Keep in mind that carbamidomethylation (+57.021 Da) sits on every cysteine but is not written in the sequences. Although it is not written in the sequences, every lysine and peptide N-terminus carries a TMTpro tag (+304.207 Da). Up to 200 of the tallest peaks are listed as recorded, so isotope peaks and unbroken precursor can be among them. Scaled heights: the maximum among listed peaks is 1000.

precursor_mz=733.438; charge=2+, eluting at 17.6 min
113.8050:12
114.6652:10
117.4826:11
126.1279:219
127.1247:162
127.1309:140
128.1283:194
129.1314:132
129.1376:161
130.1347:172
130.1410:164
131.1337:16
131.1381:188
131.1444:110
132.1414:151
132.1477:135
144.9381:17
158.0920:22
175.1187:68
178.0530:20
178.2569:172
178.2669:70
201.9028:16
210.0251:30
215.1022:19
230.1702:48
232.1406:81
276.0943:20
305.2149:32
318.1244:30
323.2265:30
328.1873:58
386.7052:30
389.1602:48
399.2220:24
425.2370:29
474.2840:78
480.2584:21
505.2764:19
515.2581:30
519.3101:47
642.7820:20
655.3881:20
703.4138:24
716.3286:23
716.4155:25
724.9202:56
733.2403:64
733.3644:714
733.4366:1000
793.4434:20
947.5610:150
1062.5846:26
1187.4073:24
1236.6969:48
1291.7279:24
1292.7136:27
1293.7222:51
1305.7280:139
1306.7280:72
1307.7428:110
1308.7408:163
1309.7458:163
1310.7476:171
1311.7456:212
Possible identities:
1. VDKGPEGR	0.99
Modified residues: only the fixed ones; Elemental formula: C51[13C]14H110N14[15N]4O19; Intensity explained: 55%; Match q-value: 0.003; Species: Mus musculus; Observed mass: 1464.861 Da
Matched peaks:
- tag reporter, 126.1279
- tag reporter, 127.1247
- tag reporter, 127.1309
- tag reporter, 128.1283
- tag reporter, 129.1314
- tag reporter, 129.1376
- tag reporter, 130.1347
- tag reporter, 130.1410
- tag reporter, 131.1337
- tag reporter, 131.1381
- tag reporter, 131.1444
- tag reporter, 132.1414
- tag reporter, 132.1477
- y1-NH3, 158.0920
- y1, 175.1187
- y2, 232.1406
- cleaved tag, 305.2149
- y6^2, 474.2840
- y5, 515.2581
- b2, 519.3101
- prec-NH3^2, 724.9202
- prec^2, 733.4366
- y6, 947.5610
- y7, 1062.5846

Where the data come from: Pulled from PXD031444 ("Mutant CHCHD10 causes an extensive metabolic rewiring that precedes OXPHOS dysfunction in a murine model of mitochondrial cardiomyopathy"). The analysed material came from Mus musculus. The proteins underwent trypsin digestion. Acquisition: HCD on Orbitrap Fusion Lumos.